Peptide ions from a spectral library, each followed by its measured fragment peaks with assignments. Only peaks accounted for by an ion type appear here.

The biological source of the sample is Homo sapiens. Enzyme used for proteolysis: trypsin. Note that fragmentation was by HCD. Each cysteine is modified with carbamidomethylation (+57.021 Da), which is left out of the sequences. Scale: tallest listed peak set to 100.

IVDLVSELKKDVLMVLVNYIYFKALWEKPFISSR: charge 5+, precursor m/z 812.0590
- 136.076 : 15 <immonium Y>
- 185.165 : 72 <a2>
- 201.123 : 25 <int. IS>
- 203.121 : 10 <int. MV-CO>
- 213.160 : 35 <b2>
- 217.135 : 10 <int. LM-CO>
- 229.118 : 28 <int. DL>
- 231.116 : 8 <int. MV>
- 245.130 : 11 <int. LM>
- 327.202 : 6 <int. LVN>
- 328.186 : 76 <b3>
- 344.200 : 12 <int. VLM>
- 349.183 : 13 <y3>
- 353.697 : 10 <y6++>
- 377.182 : 6 <int. VNY>
- 391.197 : 9 <int. NYI>
- 413.275 : 12 <a4>
- 427.255 : 9 <int. VDLV>
- 441.270 : 18 <b4>
- 462.267 : 17 <y4>
- 540.339 : 7 <b5>
- 609.336 : 15 <y5>
- 667.362 : 6 <y11++>
- 706.387 : 100 <y6>
- 731.414 : 8 <y12++>
- 731.917 : 9 <y12++ isotope>
- 804.948 : 12 <y13++>
- 834.481 : 28 <y7>
- 886.480 : 23 <y14++>
- 886.981 : 28 <y14++ isotope>
- 943.022 : 18 <y15++>
- 943.523 : 24 <y15++ isotope>
- 963.525 : 20 <y8>
- 1024.550 : 11 <y16++>
- 1081.575 : 23 <y17++>
- 1082.076 : 36 <y17++ isotope>
- 1131.112 : 16 <y18++>
- 1131.611 : 26 <y18++ isotope>
- 1149.606 : 26 <y9>
- 1187.657 : 10 <y19++>
- 1188.153 : 22 <y19++ isotope>
- 1237.196 : 7 <y20++>
- 1262.691 : 16 <y10>
- 1333.729 : 20 <y11>
- 1461.825 : 6 <y12>
ID confidence: 99%

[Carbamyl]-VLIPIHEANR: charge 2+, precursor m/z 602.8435
- 110.072 : 39 <immonium H>
- 115.087 : 27 <a1>
- 143.082 : 100 <b1>
- 158.092 : 4 <y1-NH3>
- 175.119 : 15 <y1>
- 183.149 : 17 <int. IP-CO>
- 211.144 : 7 <int. IP>
- 228.171 : 9 <a2>
- 249.099 : 2 <int. HE-H2O>
- 251.150 : 2 <int. IH>
- 256.165 : 94 <b2>
- 267.108 : 8 <int. HE>
- 272.135 : 2 <y2-NH3>
- 313.654 : 33 <y5++>
- 338.145 : 1 <int. HEA>
- 348.203 : 6 <int. PIH>
- 360.199 : 14 <y3>
- 369.250 : 1 <b3>
- 370.195 : 6 <y6++>
- 409.717 : 2 <y7-H2O++>
- 418.722 : 12 <y7++>
- 452.189 : 2 <int. HEAN>
- 472.216 : 1 <y4-NH3>
- 477.247 : 4 <int. PIHE>
- 489.241 : 11 <y4>
- 548.282 : 5 <int. PIHEA>
- 609.273 : 2 <y5-NH3>
- 626.300 : 27 <y5>
- 662.324 : 5 <int. PIHEAN>
- 739.381 : 6 <y6>
- 819.410 : 6 <y7-NH3>
- 836.438 : 81 <y7>
- 949.520 : 2 <y8>
ID confidence: 99%

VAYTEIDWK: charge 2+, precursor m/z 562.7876
- 129.104 : 16 <y1-H2O>
- 130.088 : 12 <y1-NH3>
- 136.077 : 100 <immonium Y>
- 143.120 : 68 <a2>
- 147.114 : 18 <y1>
- 159.093 : 48 <immonium W>
- 171.115 : 48 <b2>
- 207.115 : 8 <int. AY-CO>
- 231.100 : 12 <int. TE>
- 235.110 : 5 <int. AY>
- 237.126 : 15 <int. YT-CO>
- 247.111 : 6 <int. YT-H2O>
- 265.121 : 12 <int. YT>
- 316.167 : 8 <b3-H2O>
- 333.195 : 69 <y2>
- 358.164 : 5 <int. EID>
- 376.152 : 9 <int. YTE-H2O>
- 394.165 : 6 <int. YTE>
- 448.224 : 27 <y3>
- 459.212 : 8 <int. TEID>
- 672.347 : 5 <y5-H2O>
- 690.352 : 34 <y5>
- 773.384 : 3 <y6-H2O>
- 791.401 : 54 <y6>
- 936.452 : 8 <y7-H2O>
- 954.466 : 74 <y7>
- 1025.504 : 35 <y8>
ID confidence: 99%

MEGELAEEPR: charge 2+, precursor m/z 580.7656
- 84.045 : 14 <immonium E-H2O>
- 86.097 : 53 <immonium L/I>
- 102.055 : 18 <immonium E>
- 104.053 : 63 <immonium M>
- 175.119 : 18 <y1>
- 187.071 : 15 <int. EG>
- 233.095 : 70 <a2>
- 261.090 : 75 <b2>
- 272.171 : 41 <y2>
- 300.154 : 5 <int. GEL>
- 318.112 : 22 <b3>
- 401.214 : 14 <y3>
- 447.154 : 12 <b4>
- 530.258 : 27 <y4>
- 601.294 : 64 <y5>
- 714.380 : 57 <y6>
- 843.415 : 15 <y7>
- 900.442 : 100 <y8>
- 1029.486 : 32 <y9>
ID confidence: 99%

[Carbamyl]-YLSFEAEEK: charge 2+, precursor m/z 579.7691
- 84.045 : 3 <immonium E-H2O>
- 84.081 : 6 <immonium K-NH3>
- 86.097 : 100 <immonium L/I>
- 102.056 : 6 <immonium E>
- 120.081 : 23 <immonium F>
- 129.102 : 19 <y1-H2O>
- 130.086 : 3 <y1-NH3>
- 136.076 : 28 <immonium Y>
- 147.113 : 10 <y1>
- 173.129 : 2 <int. LS-CO>
- 179.082 : 39 <a1>
- 201.123 : 3 <int. LS>
- 207.076 : 43 <b1>
- 276.155 : 3 <y2>
- 320.160 : 8 <b2>
- 405.199 : 2 <y3>
- 407.190 : 2 <b3>
- 476.234 : 7 <y4>
- 587.267 : 2 <y5-H2O>
- 605.274 : 6 <y5>
- 752.343 : 14 <y6>
- 821.368 : 2 <y7-H2O>
- 839.379 : 41 <y7>
- 952.456 : 13 <y8>
ID confidence: 99%